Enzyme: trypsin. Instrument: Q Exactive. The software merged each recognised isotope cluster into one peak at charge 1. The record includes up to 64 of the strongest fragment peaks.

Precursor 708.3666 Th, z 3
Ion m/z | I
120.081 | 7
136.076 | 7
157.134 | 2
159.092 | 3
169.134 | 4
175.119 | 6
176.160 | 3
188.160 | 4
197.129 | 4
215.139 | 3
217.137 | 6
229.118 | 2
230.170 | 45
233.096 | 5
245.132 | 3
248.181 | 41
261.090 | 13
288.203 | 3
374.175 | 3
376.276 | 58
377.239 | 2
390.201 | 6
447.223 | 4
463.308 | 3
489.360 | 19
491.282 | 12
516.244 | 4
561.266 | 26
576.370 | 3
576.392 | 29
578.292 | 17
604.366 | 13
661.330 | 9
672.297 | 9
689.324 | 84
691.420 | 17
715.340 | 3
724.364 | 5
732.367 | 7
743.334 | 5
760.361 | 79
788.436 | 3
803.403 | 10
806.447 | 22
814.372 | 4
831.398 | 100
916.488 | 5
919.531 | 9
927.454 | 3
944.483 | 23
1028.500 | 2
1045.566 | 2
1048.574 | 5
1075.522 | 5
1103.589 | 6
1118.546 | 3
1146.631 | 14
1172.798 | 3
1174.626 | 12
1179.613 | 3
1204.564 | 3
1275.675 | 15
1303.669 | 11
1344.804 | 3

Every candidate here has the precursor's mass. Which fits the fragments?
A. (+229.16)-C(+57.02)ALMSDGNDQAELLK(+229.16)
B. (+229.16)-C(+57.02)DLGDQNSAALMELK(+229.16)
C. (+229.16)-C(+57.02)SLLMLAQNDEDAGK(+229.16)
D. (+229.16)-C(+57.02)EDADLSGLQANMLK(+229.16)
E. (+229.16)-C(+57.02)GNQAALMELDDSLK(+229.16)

It's E: (+229.16)-C(+57.02)GNQAALMELDDSLK(+229.16).

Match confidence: good, 95%
Annotation: internal LM-CO 217.137; internal LD 229.118; intact tag 230.170; internal ME-CO 233.096; internal LM 245.132; internal ME 261.090; internal LME 374.175; y1+ 376.276; b1+ 390.201; b2+ 447.223; y2+ 489.360; b3+ 561.266; y3+ 576.392; a4+ 661.330; b4-NH3+ 672.297; b4+ 689.324; y4+ 691.420; a5+ 732.367; b5-NH3+ 743.334; b5+ 760.361; y5-H2O+ 788.436; a6+ 803.403; y5+ 806.447; b6-NH3+ 814.372; b6+ 831.398; a7+ 916.488; y6+ 919.531; b7-NH3+ 927.454; b7+ 944.483; y7+ 1048.574; b8+ 1075.522; y8+ 1179.613; b9+ 1204.564; y9-NH3+ 1275.675